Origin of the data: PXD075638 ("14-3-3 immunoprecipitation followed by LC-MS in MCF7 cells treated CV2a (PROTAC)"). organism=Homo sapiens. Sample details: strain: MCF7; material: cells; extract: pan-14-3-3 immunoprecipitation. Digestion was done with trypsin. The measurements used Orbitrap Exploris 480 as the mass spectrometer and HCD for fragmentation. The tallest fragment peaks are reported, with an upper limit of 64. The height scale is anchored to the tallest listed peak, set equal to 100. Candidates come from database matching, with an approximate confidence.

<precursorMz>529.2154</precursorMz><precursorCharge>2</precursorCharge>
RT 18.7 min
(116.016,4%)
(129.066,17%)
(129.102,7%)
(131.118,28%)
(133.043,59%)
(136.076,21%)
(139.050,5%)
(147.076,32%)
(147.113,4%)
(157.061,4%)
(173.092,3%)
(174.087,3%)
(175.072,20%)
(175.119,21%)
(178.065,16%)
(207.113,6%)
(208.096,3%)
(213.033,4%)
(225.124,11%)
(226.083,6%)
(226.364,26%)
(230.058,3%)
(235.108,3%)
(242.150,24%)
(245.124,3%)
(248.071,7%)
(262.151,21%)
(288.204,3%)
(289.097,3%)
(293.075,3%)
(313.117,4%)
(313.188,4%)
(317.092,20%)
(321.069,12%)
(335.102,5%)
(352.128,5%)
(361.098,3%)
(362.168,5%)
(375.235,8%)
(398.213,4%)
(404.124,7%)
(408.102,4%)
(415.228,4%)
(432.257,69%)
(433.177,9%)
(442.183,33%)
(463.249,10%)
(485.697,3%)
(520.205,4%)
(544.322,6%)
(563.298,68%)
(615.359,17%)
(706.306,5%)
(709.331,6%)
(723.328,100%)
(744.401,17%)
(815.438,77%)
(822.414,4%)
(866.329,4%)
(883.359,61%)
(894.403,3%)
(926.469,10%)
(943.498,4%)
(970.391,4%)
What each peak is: y6 at 723.328; y4 at 432.257; y5 at 563.298; y7 at 883.359; Imm-C(cam) at 133.043; y7++ at 442.183; a2 at 147.076; y2 at 262.151; y1 at 175.119; b3-H2O at 317.092; b2 at 175.072; int(C(+57.02)C(+57.02)) at 321.069; y7-H2O++ at 433.177; y3 at 375.235; int(SC(+57.02)) at 248.071; y6++ at 362.168; b3 at 335.102; y6-NH3 at 706.306; prec-H2O++ at 520.205; y8 at 970.391; b2-H2O at 157.061; y4-NH3 at 415.228; int(SC(+57.02)C(+57.02)) at 408.102; y7-NH3 at 866.329; int(SC(+57.02)-H2O) at 230.058; y8++ at 485.697; int(C(+57.02)C(+57.02)-CO) at 293.075; y2-NH3 at 245.124
Proposed peptide: SSC(+57.02)C(+57.02)MGLSR
Reliability: very high
PTMs: carbamidomethylation on C3 and carbamidomethylation on C4
Monoisotopic mass: 1056.4151 Da
Precursor error: +1.1 ppm
Bonds covered: 8 of 8
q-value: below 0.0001
Neutral mass: 1056.416 Da
Order not fixed by the main ion series: none
Probable co-eluting peptide: LQAEAQQLR/2 at m/z 528.79, with b2 at 242.150; y2 at 288.204; b3 at 313.188; y4 at 544.322; y5 at 615.359; y6 at 744.401; y7 at 815.438; y8 at 943.498